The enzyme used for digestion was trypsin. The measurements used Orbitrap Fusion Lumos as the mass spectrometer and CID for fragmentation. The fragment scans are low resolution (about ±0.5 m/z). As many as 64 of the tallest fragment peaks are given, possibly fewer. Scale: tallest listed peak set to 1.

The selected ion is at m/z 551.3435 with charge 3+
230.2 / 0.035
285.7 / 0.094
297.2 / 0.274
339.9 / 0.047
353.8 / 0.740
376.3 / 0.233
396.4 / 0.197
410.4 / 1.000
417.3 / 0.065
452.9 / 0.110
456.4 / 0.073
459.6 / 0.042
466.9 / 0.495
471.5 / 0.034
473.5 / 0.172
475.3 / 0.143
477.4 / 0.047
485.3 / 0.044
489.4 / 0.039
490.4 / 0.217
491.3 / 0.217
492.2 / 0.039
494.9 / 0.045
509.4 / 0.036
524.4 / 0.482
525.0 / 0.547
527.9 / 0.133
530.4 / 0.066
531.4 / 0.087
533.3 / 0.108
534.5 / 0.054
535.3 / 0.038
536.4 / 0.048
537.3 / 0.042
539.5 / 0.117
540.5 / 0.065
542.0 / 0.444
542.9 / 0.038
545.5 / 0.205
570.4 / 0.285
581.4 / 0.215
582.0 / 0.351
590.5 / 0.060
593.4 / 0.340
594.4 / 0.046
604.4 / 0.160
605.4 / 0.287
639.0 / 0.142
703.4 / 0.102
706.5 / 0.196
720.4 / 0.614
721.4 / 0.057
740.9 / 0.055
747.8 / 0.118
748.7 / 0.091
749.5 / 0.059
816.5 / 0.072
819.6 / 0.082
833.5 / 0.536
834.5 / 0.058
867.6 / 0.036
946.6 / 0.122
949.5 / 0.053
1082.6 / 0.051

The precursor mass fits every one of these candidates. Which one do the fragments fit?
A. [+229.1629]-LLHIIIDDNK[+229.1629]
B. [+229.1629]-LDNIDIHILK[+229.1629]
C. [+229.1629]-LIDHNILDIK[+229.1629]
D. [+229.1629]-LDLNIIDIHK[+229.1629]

A, peptide [+229.1629]-LLHIIIDDNK[+229.1629].

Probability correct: 99%
Peak labels: 376.3 y1, 490.4 y2, 605.4 y3, 720.4 y4, 833.5 y5, 417.3 y5++, 946.6 y6, 530.4 y7++, 456.4 b2, 593.4 b3, 297.2 b3++, 706.5 b4, 353.8 b4++, 819.6 b5, 410.4 b5++, 466.9 b6++, 524.4 b7++, 582.0 b8++, 639.0 b9++, 703.4 y4-NH3, 816.5 y5-NH3, 545.5 precursor-H2O+++, 594.4 b3 isotope, 721.4 y4 isotope, 834.5 y5 isotope